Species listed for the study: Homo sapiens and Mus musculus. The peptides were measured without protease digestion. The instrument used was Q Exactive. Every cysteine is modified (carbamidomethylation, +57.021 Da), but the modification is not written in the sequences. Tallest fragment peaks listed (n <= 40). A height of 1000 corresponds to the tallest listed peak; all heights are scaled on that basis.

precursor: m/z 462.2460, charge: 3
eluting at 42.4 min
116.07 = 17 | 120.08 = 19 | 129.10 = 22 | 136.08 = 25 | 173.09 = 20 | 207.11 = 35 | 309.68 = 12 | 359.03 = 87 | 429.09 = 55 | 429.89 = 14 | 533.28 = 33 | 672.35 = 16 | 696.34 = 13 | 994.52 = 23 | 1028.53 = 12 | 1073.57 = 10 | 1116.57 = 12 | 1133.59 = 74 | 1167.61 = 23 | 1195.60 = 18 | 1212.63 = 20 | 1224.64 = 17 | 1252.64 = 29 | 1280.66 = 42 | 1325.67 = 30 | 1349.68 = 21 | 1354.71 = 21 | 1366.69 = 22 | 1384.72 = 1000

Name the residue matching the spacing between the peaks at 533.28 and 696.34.
The peaks are 163.06 apart, matching tyrosine (Y) with residue mass 163.06.

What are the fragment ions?
  116.07 y1+
  120.08 imm(F)
  136.08 imm(Y)
  173.09 y2+
  207.11 a2+
  309.68 b5++
  533.28 y5+
  672.35 b6-NH3+
  696.34 y6+
  994.52 y9+
  1133.59 y10-NH3+
  1195.60 b10-NH3+
  1212.63 b10+
  1252.64 b11-NH3+
  1280.66 y11-NH3+
  1384.72 parent+

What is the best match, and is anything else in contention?
SFRARAYGFRGP [confident, 99%]

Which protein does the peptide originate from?
Chromogranin-A (CHGA, P10645, Homo sapiens), residues 375 to 386.